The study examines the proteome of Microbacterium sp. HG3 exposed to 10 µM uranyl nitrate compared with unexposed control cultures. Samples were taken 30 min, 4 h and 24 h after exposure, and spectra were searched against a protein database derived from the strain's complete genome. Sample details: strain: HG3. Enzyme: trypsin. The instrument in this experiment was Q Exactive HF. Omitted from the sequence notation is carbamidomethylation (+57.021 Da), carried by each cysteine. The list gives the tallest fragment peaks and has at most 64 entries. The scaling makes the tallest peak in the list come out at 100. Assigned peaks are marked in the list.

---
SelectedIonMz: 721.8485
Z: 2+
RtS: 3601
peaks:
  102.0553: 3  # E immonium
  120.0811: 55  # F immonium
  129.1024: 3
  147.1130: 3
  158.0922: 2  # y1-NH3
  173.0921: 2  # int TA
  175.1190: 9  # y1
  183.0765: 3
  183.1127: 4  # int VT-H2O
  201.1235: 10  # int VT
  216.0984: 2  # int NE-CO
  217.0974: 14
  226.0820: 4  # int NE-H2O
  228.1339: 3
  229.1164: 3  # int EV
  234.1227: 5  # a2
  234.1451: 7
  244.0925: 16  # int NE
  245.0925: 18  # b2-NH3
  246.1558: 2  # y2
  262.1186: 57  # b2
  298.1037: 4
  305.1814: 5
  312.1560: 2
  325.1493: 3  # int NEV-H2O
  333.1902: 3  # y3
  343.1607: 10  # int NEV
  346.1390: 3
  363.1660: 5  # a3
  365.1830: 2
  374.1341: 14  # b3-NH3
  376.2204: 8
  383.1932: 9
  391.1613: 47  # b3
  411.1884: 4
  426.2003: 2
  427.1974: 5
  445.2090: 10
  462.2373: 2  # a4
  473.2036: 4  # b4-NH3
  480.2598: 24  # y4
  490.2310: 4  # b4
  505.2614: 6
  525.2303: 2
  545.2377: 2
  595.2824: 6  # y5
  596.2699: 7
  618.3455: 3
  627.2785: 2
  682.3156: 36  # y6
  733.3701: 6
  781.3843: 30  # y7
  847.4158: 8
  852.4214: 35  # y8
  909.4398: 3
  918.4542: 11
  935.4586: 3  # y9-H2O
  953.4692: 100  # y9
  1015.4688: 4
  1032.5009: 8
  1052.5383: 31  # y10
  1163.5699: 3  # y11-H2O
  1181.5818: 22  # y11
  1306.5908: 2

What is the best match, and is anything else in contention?
FNEVTAVSDFSAR 0.99

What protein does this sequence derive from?
ABC transporter domain-containing protein (MLI01_23420, A0A4Y4BBI9, Microbacterium maritypicum), residues 16 to 28; the same sequence is also encoded elsewhere (other genes: 3).